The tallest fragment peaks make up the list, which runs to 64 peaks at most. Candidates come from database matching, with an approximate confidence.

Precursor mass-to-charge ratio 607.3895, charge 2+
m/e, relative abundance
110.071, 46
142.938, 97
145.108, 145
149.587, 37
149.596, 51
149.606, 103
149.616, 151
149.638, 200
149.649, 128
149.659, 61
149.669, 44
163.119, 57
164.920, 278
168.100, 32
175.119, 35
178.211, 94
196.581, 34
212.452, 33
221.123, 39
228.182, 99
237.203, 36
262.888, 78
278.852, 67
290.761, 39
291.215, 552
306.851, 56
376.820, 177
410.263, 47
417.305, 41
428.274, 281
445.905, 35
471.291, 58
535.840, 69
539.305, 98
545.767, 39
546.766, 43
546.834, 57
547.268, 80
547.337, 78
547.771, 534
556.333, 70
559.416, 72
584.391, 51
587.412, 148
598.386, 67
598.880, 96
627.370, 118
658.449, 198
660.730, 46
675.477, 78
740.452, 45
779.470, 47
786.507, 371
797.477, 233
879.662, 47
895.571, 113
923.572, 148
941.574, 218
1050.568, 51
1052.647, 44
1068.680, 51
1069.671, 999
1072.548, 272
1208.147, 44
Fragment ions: 291.22 y1; 428.27 y2; 556.33 y3; 627.37 y4; 740.45 y5; 797.48 y6; 417.31 b1; 587.41 b3; 658.45 b4; 786.51 b5; 923.57 b6; 410.26 y2-18; 539.31 y3-17; 559.42 a3; 895.57 a6; 598.39 precursor-18(2+); 598.88 precursor-17(2+); 110.07 Imm-H; 145.11 intact tag
Peptide: (itraq4)-K(itraq4)GLAQHK(itraq4)
Conf.: confident, 99%
Matched intensity: 37%
Taxon: Mus musculus

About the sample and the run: Sample species: Mus musculus. Conditions of this sample: material: sperm; itraq mix: Cmtm4 knockout and wild type. Proteins were cut into peptides with trypsin. For these measurements the instrument was Q Exactive.